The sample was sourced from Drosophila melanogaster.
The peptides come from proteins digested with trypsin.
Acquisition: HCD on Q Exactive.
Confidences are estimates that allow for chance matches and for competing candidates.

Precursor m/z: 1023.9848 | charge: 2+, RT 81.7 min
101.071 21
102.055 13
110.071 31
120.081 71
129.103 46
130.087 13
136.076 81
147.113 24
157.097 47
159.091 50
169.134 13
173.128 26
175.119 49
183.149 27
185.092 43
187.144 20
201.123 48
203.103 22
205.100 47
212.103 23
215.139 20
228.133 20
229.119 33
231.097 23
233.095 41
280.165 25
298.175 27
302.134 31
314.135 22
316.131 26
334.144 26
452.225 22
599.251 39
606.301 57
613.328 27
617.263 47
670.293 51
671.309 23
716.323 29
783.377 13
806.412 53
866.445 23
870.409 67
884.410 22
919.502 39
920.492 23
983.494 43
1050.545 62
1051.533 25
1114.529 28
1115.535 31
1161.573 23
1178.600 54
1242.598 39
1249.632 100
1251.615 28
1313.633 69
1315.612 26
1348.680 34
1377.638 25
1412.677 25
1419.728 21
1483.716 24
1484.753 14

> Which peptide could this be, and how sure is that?
TMTTEAVAQMLSIAM[+15.9949]YNR
How sure: 99%

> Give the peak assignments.
| m/z | ion |
|---|---|
| 101.071 | immonium Q |
| 102.055 | immonium E |
| 136.076 | immonium Y |
| 175.119 | y1 |
| 205.100 | a2 |
| 233.095 | b2 |
| 302.134 | internal TEA |
| 316.131 | b3-H2O |
| 334.144 | b3 |
| 452.225 | y3 |
| 599.251 | y4 |
| 606.301 | y5-CH4SO |
| 617.263 | b6-H2O |
| 670.293 | y5 |
| 716.323 | b7-H2O |
| 783.377 | y6 |
| 806.412 | y7-CH4SO |
| 870.409 | y7 |
| 983.494 | y8 |
| 1114.529 | y9 |
| 1115.535 | y9 13C |
| 1178.600 | y10-CH4SO |
| 1242.598 | y10 |
| 1249.632 | y11-CH4SO |
| 1313.633 | y11 |
| 1412.677 | y12 |
| 1419.728 | y13-CH4SO |
| 1483.716 | y13 |

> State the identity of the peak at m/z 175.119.
The ion at m/z 175.119 is y1, corresponding to the last residue (R), charge 1+.

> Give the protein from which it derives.
Proteasome subunit beta type-1 (Prosbeta6, P40304), residues 102 to 119.